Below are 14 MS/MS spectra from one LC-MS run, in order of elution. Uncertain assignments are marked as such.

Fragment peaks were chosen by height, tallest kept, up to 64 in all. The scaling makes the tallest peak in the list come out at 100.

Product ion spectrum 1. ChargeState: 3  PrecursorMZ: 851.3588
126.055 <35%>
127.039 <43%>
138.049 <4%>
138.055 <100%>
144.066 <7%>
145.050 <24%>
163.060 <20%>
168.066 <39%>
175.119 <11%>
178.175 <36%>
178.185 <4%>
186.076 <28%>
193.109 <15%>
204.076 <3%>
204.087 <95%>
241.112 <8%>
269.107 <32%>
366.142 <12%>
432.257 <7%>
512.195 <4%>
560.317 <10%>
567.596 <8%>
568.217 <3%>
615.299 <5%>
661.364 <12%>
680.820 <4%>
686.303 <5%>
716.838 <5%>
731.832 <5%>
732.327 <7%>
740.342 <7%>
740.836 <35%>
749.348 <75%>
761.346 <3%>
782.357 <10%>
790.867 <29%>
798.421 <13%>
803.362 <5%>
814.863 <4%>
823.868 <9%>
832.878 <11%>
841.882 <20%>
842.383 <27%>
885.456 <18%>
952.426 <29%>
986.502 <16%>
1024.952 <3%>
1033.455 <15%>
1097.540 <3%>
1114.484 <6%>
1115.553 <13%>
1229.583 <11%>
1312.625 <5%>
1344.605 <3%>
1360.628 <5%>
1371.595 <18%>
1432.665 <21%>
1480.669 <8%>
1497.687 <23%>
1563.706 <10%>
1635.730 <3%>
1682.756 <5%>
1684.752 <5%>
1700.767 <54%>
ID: HMNETSHTQGSLR with an N-glycan of about 1054 Da, composition not settled
Probability correct: 0.90
Runners-up: nothing close
Matched peaks:
* 138.055 = ox HexNAc fragment
* 144.066 = ox HexNAc fragment
* 168.066 = ox HexNAc-2H2O
* 175.119 = y1
* 186.076 = ox HexNAc-H2O
* 204.087 = ox HexNAc
* 241.112 = a2
* 269.107 = b2
* 366.142 = ox HexHexNAc
* 432.257 = y4
* 512.195 = b4
* 560.317 = y5
* 567.596 = Y1+++
* 615.299 = y11++
* 661.364 = y6
* 680.820 = y12++
* 749.348 = Y0++
* 798.421 = y7
* 885.456 = y8
* 952.426 = Y2++
* 986.502 = y9
* 1033.455 = Y3++
* 1097.540 = y10-H2O
* 1114.484 = Y4++
* 1115.553 = y10
* 1229.583 = y11
* 1360.628 = y12
* 1497.687 = Y0
* 1700.767 = Y1

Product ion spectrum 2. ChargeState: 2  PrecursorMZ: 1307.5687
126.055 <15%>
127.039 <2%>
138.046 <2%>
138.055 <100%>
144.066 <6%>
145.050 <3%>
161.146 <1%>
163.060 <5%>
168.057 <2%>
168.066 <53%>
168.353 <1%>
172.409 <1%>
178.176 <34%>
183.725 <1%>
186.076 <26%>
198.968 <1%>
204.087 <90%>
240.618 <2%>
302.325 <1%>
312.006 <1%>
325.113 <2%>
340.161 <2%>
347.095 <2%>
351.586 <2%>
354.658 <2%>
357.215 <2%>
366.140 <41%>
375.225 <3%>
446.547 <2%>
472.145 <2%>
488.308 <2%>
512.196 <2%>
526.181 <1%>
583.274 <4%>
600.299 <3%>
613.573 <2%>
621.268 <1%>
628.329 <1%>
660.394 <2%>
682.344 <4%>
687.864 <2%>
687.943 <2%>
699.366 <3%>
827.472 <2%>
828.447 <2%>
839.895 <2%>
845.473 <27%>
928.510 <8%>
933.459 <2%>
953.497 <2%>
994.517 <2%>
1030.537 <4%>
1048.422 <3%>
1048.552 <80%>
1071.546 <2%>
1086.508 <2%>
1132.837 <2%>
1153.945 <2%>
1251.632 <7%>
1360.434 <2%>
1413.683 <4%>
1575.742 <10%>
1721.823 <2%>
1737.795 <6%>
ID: AN(+1768.64)ATIEVK
Probability correct: 0.90
Runners-up: nothing close
Formula: C104H176N14O62 | Error: +6.8 ppm | Residues the ladder does not order: A1-N2, A3-T4
Matched peaks:
* 138.055 = ox HexNAc fragment
* 144.066 = ox HexNAc fragment
* 168.066 = ox HexNAc-2H2O
* 186.076 = ox HexNAc-H2O
* 204.087 = ox HexNAc
* 340.161 = b4-H2O
* 357.215 = y3-H2O
* 366.140 = ox HexHexNAc
* 375.225 = y3
* 488.308 = y4
* 512.196 = ox HexHexNAcFuc
* 583.274 = b6-NH3
* 600.299 = b6
* 660.394 = y6
* 682.344 = b7-NH3
* 699.366 = b7
* 845.473 = Y0
* 1048.552 = Y1
* 1251.632 = Y2
* 1413.683 = Y3
* 1575.742 = Y4
* 1737.795 = Y5

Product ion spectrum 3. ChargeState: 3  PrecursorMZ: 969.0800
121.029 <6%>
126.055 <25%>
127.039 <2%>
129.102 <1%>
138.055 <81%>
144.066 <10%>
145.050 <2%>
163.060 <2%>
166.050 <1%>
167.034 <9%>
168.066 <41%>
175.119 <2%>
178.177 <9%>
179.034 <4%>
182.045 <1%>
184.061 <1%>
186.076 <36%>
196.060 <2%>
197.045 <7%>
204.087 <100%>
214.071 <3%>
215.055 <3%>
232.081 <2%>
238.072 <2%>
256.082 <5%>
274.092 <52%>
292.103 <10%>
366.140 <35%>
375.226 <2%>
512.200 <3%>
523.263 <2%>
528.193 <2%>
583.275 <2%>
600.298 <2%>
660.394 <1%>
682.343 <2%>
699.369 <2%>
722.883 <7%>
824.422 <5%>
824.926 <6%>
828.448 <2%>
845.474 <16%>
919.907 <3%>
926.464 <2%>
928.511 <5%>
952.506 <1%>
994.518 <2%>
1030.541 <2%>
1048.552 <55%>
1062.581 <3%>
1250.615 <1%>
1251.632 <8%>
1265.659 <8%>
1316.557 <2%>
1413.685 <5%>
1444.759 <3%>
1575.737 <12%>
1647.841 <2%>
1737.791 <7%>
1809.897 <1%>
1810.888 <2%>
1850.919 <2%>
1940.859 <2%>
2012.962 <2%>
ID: AN(+2059.73)ATIEVK
Probability correct: 0.90
Runners-up: nothing close
Formula: C115H193N15O70 | Error: +6.1 ppm | Residues the ladder does not order: A1-N2, A3-I5
Matched peaks:
* 129.102 = y1-H2O
* 138.055 = ox HexNAc fragment
* 144.066 = ox HexNAc fragment
* 168.066 = ox HexNAc-2H2O
* 186.076 = ox HexNAc-H2O
* 204.087 = ox HexNAc
* 274.092 = ox NeuAc-H2O
* 292.103 = ox NeuAc
* 366.140 = ox HexHexNAc
* 375.226 = y3
* 512.200 = ox HexHexNAcFuc
* 528.193 = ox Hex2HexNAc
* 583.275 = b6-NH3
* 600.298 = b6
* 660.394 = y6
* 682.343 = b7-NH3
* 699.369 = b7
* 845.474 = Y0
* 1048.552 = Y1
* 1251.632 = Y2
* 1413.685 = Y3
* 1575.737 = Y4
* 1737.791 = Y5

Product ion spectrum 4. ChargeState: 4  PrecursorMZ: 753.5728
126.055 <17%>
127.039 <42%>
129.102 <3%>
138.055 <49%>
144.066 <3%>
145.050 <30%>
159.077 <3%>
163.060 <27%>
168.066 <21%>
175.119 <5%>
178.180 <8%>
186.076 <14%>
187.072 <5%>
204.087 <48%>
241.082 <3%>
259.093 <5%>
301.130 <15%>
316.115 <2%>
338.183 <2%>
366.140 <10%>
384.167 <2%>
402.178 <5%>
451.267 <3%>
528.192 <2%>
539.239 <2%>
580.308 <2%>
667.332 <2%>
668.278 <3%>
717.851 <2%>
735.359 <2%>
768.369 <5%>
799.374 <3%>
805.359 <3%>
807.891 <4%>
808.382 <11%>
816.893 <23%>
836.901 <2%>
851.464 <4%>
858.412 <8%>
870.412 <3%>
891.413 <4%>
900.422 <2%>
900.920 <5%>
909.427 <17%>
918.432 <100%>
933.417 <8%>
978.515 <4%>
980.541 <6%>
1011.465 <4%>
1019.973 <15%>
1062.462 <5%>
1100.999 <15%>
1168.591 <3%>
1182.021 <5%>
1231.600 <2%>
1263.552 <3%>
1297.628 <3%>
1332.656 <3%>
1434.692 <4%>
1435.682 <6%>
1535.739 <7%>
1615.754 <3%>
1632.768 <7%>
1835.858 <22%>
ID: YHTHEN(+1378.48)GTLEIYR
Probability correct: 0.90
Runners-up: nothing close
Formula: C124H191N23O63 | Error: +5.7 ppm | Taxon: Mus musculus | Residues the ladder does not order: G7-L9
Matched peaks:
* 138.055 = ox HexNAc fragment
* 144.066 = ox HexNAc fragment
* 159.077 = internal GT
* 168.066 = ox HexNAc-2H2O
* 175.119 = y1
* 186.076 = ox HexNAc-H2O
* 204.087 = ox HexNAc
* 301.130 = b2
* 338.183 = y2
* 366.140 = ox HexHexNAc
* 384.167 = b3-H2O
* 402.178 = b3
* 451.267 = y3
* 528.192 = ox Hex2HexNAc
* 539.239 = b4
* 580.308 = y4
* 668.278 = b5
* 735.359 = y12++
* 816.893 = Y0++
* 851.464 = y7
* 918.432 = Y1++
* 1019.973 = Y2++
* 1100.999 = Y3++
* 1182.021 = Y4++
* 1231.600 = y10
* 1332.656 = y11
* 1632.768 = Y0
* 1835.858 = Y1

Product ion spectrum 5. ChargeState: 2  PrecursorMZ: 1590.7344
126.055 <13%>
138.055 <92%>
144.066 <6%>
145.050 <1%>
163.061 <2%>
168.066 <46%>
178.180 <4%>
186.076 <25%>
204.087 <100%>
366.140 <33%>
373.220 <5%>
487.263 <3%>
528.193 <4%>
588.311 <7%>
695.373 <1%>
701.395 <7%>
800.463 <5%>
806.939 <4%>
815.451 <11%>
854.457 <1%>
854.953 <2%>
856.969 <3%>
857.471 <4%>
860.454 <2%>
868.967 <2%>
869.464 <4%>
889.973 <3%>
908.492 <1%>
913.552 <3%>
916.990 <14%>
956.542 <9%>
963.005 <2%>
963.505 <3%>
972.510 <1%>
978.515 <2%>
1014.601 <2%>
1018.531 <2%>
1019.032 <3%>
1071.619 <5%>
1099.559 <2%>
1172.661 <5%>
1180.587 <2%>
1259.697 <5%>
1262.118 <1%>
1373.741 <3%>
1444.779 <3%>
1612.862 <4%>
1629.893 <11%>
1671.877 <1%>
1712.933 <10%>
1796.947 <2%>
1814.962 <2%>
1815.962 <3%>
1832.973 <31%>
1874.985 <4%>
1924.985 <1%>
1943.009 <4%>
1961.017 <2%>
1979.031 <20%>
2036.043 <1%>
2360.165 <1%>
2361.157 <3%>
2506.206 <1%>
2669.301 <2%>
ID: GKANSTGTLVITNPTR, glycosylated (about 1550 Da of glycan, composition uncertain), taking the precursor as the M+1 isotope peak
Probability correct: 0.90
Runners-up: nothing close
Matched peaks:
* 138.055 = ox HexNAc fragment
* 144.066 = ox HexNAc fragment
* 168.066 = ox HexNAc-2H2O
* 186.076 = ox HexNAc-H2O
* 204.087 = ox HexNAc
* 366.140 = ox HexHexNAc
* 373.220 = y3
* 487.263 = y4
* 528.193 = ox Hex2HexNAc
* 588.311 = y5
* 701.395 = y6
* 800.463 = y7
* 815.451 = Y0++
* 913.552 = y8
* 916.990 = Y1++
* 1014.601 = y9
* 1018.531 = Y2++
* 1019.032 = Y2++ isotope
* 1071.619 = y10
* 1099.559 = Y3++
* 1172.661 = y11
* 1180.587 = Y4++
* 1259.697 = y12
* 1373.741 = y13
* 1444.779 = y14
* 1629.893 = Y0
* 1832.973 = Y1
* 1979.031 = Y1+Fuc
* 2036.043 = Y2
* 2360.165 = Y4
* 2361.157 = Y4 isotope

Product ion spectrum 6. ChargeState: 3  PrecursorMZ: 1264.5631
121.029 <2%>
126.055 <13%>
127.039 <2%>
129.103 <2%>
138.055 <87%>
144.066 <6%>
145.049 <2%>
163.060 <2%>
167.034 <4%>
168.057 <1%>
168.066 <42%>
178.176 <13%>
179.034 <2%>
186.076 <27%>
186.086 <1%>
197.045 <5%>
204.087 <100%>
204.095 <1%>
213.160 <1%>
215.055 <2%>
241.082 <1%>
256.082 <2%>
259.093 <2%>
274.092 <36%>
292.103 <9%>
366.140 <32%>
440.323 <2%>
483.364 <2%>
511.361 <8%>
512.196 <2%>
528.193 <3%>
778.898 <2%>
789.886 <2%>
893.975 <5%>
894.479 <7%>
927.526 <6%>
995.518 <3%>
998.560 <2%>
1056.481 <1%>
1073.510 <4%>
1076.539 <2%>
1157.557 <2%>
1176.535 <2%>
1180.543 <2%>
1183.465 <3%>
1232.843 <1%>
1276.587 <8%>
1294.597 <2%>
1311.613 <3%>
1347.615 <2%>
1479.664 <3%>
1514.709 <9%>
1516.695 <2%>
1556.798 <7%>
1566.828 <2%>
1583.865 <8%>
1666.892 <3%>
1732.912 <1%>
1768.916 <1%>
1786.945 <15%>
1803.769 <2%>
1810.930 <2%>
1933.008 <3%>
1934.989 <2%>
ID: no confident match

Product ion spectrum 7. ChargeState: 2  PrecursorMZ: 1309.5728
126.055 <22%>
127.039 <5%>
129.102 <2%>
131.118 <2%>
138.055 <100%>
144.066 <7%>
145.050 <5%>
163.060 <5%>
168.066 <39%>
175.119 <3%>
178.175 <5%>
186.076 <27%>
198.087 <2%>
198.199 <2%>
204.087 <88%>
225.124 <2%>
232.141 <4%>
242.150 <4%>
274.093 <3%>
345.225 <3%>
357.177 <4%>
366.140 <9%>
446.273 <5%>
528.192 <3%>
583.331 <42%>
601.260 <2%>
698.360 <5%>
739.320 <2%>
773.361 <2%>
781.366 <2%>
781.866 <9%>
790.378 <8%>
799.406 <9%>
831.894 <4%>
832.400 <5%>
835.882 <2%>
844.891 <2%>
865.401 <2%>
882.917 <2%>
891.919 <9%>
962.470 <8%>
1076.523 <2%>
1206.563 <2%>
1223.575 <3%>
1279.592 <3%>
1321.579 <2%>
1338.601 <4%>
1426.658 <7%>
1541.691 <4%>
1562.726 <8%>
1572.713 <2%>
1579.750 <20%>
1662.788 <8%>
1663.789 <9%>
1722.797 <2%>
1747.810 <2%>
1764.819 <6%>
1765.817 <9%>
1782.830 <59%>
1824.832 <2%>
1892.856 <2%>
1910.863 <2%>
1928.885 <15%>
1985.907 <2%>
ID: IQDFN(+1038.38)YTDHTLGR
Probability correct: 0.90
Runners-up: nothing close
Formula: C109H168N22O52 | Error: +5.1 ppm | Residues the ladder does not order: I1-Q2, F4-N5
Matched peaks:
* 138.055 = ox HexNAc fragment
* 144.066 = ox HexNAc fragment
* 168.066 = ox HexNAc-2H2O
* 175.119 = y1
* 186.076 = ox HexNAc-H2O
* 204.087 = ox HexNAc
* 225.124 = b2-NH3
* 232.141 = y2
* 242.150 = b2
* 345.225 = y3
* 357.177 = b3
* 366.140 = ox HexHexNAc
* 446.273 = y4
* 528.192 = ox Hex2HexNAc
* 583.331 = y5
* 601.260 = b5-NH3
* 698.360 = y6
* 790.378 = Y0++
* 799.406 = y7
* 891.919 = Y1++
* 962.470 = y8
* 1206.563 = y10-NH3
* 1223.575 = y10
* 1321.579 = y11-NH3
* 1338.601 = y11
* 1579.750 = Y0
* 1782.830 = Y1
* 1928.885 = Y1+Fuc
* 1985.907 = Y2

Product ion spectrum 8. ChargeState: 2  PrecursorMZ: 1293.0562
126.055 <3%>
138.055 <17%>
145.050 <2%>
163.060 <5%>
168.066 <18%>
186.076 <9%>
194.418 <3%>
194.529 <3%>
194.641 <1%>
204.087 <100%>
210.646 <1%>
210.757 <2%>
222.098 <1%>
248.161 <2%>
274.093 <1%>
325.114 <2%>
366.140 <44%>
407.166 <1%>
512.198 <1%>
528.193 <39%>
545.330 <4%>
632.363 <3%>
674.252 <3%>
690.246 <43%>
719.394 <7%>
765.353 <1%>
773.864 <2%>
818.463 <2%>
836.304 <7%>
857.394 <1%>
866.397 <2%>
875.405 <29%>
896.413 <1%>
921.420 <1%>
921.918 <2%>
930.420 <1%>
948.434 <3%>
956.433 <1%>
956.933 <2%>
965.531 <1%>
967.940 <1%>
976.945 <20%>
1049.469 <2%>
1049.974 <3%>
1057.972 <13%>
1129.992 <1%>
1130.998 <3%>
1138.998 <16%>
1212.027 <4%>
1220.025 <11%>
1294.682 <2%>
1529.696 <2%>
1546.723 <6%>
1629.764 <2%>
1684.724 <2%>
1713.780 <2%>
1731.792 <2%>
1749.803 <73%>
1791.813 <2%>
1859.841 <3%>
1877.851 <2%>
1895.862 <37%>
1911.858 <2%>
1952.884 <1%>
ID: GN(+1038.38)YSC(+57.02)FVSSPSITK
Probability correct: 0.90
Runners-up: nothing close
Formula: C107H169N19O52S | Error: +3.6 ppm | Residues the ladder does not order: G1-C5, P10-I12, T13-K14
Matched peaks:
* 138.055 = ox HexNAc fragment
* 168.066 = ox HexNAc-2H2O
* 186.076 = ox HexNAc-H2O
* 204.087 = ox HexNAc
* 248.161 = y2
* 366.140 = ox HexHexNAc
* 512.198 = ox HexHexNAcFuc
* 528.193 = ox Hex2HexNAc
* 545.330 = y5
* 632.363 = y6
* 719.394 = y7
* 773.864 = Y0++
* 818.463 = y8
* 875.405 = Y1++
* 948.434 = Y1+Fuc++
* 965.531 = y9
* 976.945 = Y2++
* 1049.974 = Y2+Fuc++
* 1057.972 = Y3++
* 1138.998 = Y4++
* 1220.025 = Y5++
* 1546.723 = Y0
* 1749.803 = Y1
* 1895.862 = Y1+Fuc
* 1952.884 = Y2

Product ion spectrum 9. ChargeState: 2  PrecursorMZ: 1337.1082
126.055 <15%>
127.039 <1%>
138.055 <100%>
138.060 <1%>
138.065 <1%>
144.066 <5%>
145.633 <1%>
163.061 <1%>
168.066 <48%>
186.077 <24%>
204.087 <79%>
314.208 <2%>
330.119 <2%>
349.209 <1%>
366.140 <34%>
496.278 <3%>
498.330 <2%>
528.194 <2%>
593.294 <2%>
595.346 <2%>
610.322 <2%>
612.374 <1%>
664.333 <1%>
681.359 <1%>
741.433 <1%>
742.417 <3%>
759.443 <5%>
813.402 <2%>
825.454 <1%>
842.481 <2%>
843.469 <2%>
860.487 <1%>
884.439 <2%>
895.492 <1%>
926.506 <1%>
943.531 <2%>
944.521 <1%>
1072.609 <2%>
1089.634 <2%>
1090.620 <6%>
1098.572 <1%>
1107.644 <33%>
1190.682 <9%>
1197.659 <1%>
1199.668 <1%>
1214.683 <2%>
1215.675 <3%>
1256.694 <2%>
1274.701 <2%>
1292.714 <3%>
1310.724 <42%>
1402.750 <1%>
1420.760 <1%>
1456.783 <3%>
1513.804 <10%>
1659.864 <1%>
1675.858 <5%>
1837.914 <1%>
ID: VLTLAN(+1565.56)FTTK
Probability correct: 0.90
Runners-up: nothing close
Formula: C111H185N15O59 | Error: +3.0 ppm | Taxon: Mus musculus | Residues the ladder does not order: V1-L2, T9-K10
Matched peaks:
* 138.055 = ox HexNAc fragment
* 144.066 = ox HexNAc fragment
* 168.066 = ox HexNAc-2H2O
* 186.077 = ox HexNAc-H2O
* 204.087 = ox HexNAc
* 314.208 = b3
* 349.209 = y3
* 366.140 = ox HexHexNAc
* 496.278 = y4
* 498.330 = b5
* 528.194 = ox Hex2HexNAc
* 593.294 = y5-NH3
* 595.346 = b6-NH3
* 610.322 = y5
* 612.374 = b6
* 664.333 = y6-NH3
* 681.359 = y6
* 741.433 = b7-H2O
* 742.417 = b7-NH3
* 759.443 = b7
* 842.481 = b8-H2O
* 843.469 = b8-NH3
* 860.487 = b8
* 895.492 = y8
* 943.531 = b9-H2O
* 1107.644 = Y0
* 1310.724 = Y1
* 1456.783 = Y1+Fuc
* 1513.804 = Y2
* 1659.864 = Y2+Fuc
* 1675.858 = Y3
* 1837.914 = Y4

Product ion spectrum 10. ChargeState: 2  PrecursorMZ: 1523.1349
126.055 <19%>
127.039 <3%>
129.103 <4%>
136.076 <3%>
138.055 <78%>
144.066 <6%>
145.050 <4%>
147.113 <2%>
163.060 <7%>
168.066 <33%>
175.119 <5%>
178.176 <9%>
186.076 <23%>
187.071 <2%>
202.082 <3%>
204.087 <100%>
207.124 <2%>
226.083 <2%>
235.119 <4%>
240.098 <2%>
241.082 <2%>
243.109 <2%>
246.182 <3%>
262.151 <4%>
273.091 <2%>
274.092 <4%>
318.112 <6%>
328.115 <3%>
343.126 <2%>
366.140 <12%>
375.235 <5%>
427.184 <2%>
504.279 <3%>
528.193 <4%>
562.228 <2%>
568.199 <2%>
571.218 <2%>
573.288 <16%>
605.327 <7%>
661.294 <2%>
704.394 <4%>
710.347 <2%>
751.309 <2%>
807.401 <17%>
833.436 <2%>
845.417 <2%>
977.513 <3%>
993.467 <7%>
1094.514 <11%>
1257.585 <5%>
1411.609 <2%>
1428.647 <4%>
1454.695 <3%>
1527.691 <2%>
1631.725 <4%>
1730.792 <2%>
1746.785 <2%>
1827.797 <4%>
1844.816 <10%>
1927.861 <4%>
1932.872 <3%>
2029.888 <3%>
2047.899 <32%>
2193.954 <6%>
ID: DAMVGNYTC(+57.02)EVTELSR plus an N-glycan near 1200 Da; its composition is open
Probability correct: 0.90
Runners-up: nothing close
Matched peaks:
* 136.076 = immonium Y
* 138.055 = ox HexNAc fragment
* 144.066 = ox HexNAc fragment
* 168.066 = ox HexNAc-2H2O
* 175.119 = y1
* 186.076 = ox HexNAc-H2O
* 187.071 = b2
* 204.087 = ox HexNAc
* 262.151 = y2
* 318.112 = b3
* 366.140 = ox HexHexNAc
* 375.235 = y3
* 504.279 = y4
* 528.193 = ox Hex2HexNAc
* 571.218 = b6-NH3
* 605.327 = y5
* 704.394 = y6
* 751.309 = b7
* 833.436 = y7
* 993.467 = y8
* 1094.514 = y9
* 1257.585 = y10
* 1411.609 = y12-NH3
* 1428.647 = y12
* 1844.816 = Y0
* 2047.899 = Y1
* 2193.954 = Y1+Fuc

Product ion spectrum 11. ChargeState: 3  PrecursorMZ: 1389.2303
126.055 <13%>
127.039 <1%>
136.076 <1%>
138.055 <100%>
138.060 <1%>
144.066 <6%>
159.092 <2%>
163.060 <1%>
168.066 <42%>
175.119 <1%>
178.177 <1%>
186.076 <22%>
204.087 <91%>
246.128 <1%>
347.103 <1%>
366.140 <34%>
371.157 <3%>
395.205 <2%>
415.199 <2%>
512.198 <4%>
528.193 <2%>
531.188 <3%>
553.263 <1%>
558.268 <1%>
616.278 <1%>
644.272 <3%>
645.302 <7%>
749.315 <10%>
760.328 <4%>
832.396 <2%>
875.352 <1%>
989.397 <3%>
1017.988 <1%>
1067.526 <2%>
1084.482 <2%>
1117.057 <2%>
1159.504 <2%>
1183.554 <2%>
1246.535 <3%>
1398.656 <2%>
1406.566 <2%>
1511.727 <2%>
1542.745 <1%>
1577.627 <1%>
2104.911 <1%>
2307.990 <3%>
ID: LDWLGNC(+57.02)SGLNDDSYGYR plus an N-glycan near 2061 Da; its composition is open
Probability correct: 0.90
Runners-up: nothing close
Matched peaks:
* 136.076 = immonium Y
* 138.055 = ox HexNAc fragment
* 144.066 = ox HexNAc fragment
* 159.092 = immonium W
* 168.066 = ox HexNAc-2H2O
* 175.119 = y1
* 186.076 = ox HexNAc-H2O
* 204.087 = ox HexNAc
* 366.140 = ox HexHexNAc
* 395.205 = y3
* 415.199 = b3
* 512.198 = ox HexHexNAcFuc
* 528.193 = ox Hex2HexNAc
* 558.268 = y4
* 645.302 = y5
* 760.328 = y6
* 875.352 = y7
* 989.397 = y8
* 1159.504 = y10
* 1246.535 = y11
* 1406.566 = y12
* 1577.627 = y14
* 2104.911 = Y0
* 2307.990 = Y1

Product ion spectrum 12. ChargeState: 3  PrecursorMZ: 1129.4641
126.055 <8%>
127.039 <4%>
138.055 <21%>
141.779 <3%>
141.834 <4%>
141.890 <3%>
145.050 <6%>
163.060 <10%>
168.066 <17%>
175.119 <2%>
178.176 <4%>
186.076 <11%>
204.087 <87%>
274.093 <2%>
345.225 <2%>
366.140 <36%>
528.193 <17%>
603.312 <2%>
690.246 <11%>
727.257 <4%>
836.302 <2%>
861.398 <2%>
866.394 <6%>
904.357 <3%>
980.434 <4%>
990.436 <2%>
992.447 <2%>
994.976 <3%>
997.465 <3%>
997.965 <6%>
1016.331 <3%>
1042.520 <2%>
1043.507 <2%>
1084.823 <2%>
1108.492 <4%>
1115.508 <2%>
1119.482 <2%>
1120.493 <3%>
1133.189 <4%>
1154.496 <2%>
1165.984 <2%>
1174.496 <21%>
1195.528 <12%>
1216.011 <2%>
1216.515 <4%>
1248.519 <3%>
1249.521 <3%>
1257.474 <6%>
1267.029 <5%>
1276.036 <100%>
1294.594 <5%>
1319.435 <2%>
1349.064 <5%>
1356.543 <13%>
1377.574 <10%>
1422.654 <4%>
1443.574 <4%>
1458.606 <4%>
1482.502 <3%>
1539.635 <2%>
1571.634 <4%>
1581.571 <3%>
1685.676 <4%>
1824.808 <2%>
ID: DEGDYFC(+57.02)ELQVSGANPMSSN(+1038.38)K
Probability correct: 0.90
Runners-up: nothing close
Formula: C137H212N28O67S2 | Error: +6.5 ppm | Taxon: Mus musculus | Residues the ladder does not order: D1-F6, C7-E8, L9-Q10, G13-A14, P16-K21
Matched peaks:
* 138.055 = ox HexNAc fragment
* 168.066 = ox HexNAc-2H2O
* 186.076 = ox HexNAc-H2O
* 204.087 = ox HexNAc
* 366.140 = ox HexHexNAc
* 528.193 = ox Hex2HexNAc
* 727.257 = b6
* 992.447 = y10
* 1016.331 = b8
* 1174.496 = Y0++
* 1257.474 = b10
* 1276.036 = Y1++
* 1349.064 = Y1+Fuc++
* 1356.543 = b11
* 1377.574 = Y2++
* 1443.574 = b12
* 1458.606 = Y3++
* 1539.635 = Y4++
* 1571.634 = b14
* 1685.676 = b15

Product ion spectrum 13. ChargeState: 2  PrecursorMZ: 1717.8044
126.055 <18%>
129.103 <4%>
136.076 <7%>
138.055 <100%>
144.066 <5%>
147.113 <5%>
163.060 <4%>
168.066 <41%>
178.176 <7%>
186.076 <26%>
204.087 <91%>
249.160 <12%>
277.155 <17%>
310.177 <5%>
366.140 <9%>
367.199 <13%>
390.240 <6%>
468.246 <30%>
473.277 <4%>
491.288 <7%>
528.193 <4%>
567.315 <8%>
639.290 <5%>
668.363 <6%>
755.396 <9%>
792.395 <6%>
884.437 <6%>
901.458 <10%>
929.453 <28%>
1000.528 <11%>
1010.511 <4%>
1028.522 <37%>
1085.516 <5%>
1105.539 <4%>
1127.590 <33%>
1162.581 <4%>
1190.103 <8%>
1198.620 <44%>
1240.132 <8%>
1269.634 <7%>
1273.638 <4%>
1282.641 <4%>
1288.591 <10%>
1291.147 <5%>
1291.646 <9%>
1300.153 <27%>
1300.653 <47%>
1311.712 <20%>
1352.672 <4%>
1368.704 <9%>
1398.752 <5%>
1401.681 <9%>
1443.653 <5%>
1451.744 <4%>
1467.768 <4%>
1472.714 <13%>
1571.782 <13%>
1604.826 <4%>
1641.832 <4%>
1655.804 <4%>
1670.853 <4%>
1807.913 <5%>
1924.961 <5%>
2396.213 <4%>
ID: YIITWDHVVALSNESTVTGYK with an N-glycan of about 1038 Da, composition not settled
Probability correct: 0.90
Runners-up: nothing close
Matched peaks:
* 129.103 = y1-H2O
* 136.076 = immonium Y
* 138.055 = ox HexNAc fragment
* 144.066 = ox HexNAc fragment
* 147.113 = y1
* 168.066 = ox HexNAc-2H2O
* 186.076 = ox HexNAc-H2O
* 204.087 = ox HexNAc
* 249.160 = a2
* 277.155 = b2
* 310.177 = y2
* 366.140 = ox HexHexNAc
* 367.199 = y3
* 390.240 = b3
* 468.246 = y4
* 473.277 = b4-H2O
* 491.288 = b4
* 528.193 = ox Hex2HexNAc
* 567.315 = y5
* 668.363 = y6
* 755.396 = y7
* 792.395 = b6
* 884.437 = y8
* 901.458 = a7
* 929.453 = b7
* 1000.528 = a8
* 1010.511 = b8-H2O
* 1028.522 = b8
* 1085.516 = y10
* 1127.590 = b9
* 1198.620 = b10
* 1269.634 = y12
* 1300.153 = Y1++
* 1300.653 = Y1++ isotope
* 1311.712 = b11
* 1368.704 = y13
* 1398.752 = b12
* 1401.681 = Y2++
* 1467.768 = y14
* 1604.826 = y15
* 1641.832 = b14
* 2396.213 = Y0

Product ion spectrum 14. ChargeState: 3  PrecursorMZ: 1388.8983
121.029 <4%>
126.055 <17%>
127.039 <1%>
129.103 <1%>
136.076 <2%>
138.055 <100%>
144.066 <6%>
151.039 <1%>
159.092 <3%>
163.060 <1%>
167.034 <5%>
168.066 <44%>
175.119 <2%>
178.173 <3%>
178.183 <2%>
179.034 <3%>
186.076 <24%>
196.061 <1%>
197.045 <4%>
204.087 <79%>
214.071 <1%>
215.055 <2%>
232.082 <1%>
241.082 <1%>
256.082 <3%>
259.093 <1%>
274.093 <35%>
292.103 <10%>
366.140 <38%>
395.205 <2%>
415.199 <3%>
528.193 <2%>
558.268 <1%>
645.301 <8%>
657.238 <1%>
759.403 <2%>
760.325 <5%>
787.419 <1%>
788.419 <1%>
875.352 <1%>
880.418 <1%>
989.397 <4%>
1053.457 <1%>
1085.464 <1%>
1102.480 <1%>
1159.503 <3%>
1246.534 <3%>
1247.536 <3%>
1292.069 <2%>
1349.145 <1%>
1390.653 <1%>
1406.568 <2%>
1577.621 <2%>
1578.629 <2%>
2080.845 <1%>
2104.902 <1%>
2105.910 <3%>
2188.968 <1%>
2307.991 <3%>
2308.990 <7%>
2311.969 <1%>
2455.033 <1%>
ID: LDWLGNC(+57.02)SGLNDDSYGYR plus an N-glycan near 2060 Da; its composition is open
Probability correct: 0.90
Runners-up: nothing close
Matched peaks:
* 136.076 = immonium Y
* 138.055 = ox HexNAc fragment
* 144.066 = ox HexNAc fragment
* 159.092 = immonium W
* 168.066 = ox HexNAc-2H2O
* 175.119 = y1
* 186.076 = ox HexNAc-H2O
* 204.087 = ox HexNAc
* 274.093 = ox NeuAc-H2O
* 292.103 = ox NeuAc
* 366.140 = ox HexHexNAc
* 395.205 = y3
* 415.199 = b3
* 528.193 = ox Hex2HexNAc
* 558.268 = y4
* 645.301 = y5
* 657.238 = ox HexHexNAcNeuAc
* 760.325 = y6
* 875.352 = y7
* 989.397 = y8
* 1085.464 = y9-NH3
* 1102.480 = y9
* 1159.503 = y10
* 1246.534 = y11
* 1247.536 = y11 isotope
* 1406.568 = y12
* 1577.621 = y14
* 1578.629 = y14 isotope
* 2104.902 = Y0
* 2105.910 = Y0 isotope
* 2307.991 = Y1
* 2308.990 = Y1 isotope

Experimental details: Sample details: organism: Mus musculus; material: brain; treatment: hexosaminidase. enzyme=trypsin. Data were collected with HCD fragmentation on Orbitrap Fusion Lumos.